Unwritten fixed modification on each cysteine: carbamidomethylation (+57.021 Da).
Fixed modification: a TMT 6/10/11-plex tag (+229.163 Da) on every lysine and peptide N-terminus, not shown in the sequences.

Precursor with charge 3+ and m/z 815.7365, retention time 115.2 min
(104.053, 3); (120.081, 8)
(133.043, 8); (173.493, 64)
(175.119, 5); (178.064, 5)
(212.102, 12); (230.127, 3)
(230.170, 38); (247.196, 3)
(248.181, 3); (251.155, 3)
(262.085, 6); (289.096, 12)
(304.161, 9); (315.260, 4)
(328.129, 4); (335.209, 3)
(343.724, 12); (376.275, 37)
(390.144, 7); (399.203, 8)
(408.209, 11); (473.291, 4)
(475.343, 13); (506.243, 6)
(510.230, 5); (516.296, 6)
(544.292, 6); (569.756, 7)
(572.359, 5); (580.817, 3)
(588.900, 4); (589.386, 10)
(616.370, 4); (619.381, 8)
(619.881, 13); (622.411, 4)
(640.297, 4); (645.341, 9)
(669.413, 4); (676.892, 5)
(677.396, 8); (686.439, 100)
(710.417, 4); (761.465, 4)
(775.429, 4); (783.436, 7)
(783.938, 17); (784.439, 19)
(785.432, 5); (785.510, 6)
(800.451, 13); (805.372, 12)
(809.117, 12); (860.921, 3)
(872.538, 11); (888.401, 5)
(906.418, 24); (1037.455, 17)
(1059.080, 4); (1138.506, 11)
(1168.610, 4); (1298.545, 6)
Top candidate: EGQTCTMTCQFSVPNVK, high
Modifications: only the fixed ones; Molecular formula: C97[13C]8H171N25[15N]2O33S3; Calculated mass: 2444.1904 Da; Error: -1.1 ppm; Share of listed intensity explained: 57%; Bond coverage: 13 of 16; Protein match: Titin (A0A480SN35); Measured neutral mass: 2444.188 Da; Residues the ladder does not order: E1-Q3, Q10-F11
Peak assignments: 104.053 = imm M, 120.081 = imm F, 133.043 = imm C(cam), 212.102 = int. PN, 230.170 = tag ion, 262.085 = int. TC, 289.096 = int. CQ, 335.209 = y4-NH3^2, 343.724 = y4^2, 376.275 = y1, 390.144 = int. QTC, 475.343 = y2, 516.296 = a3, 544.292 = b3, 572.359 = y3-NH3, 589.386 = y3, 645.341 = b4, 669.413 = y4-NH3, 686.439 = y4, 785.510 = y5, 805.372 = b5, 872.538 = y6, 888.401 = b6-H2O, 906.418 = b6, 1037.455 = b7, 1138.506 = b8, 1298.545 = b9

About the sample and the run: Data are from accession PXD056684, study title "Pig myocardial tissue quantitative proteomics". Species sampled: Sus scrofa domesticus. Sample conditions: strain: Large White; material: myocardial tissue. The protease used was trypsin. For these measurements the instrument was Orbitrap Fusion and fragmentation was done by HCD.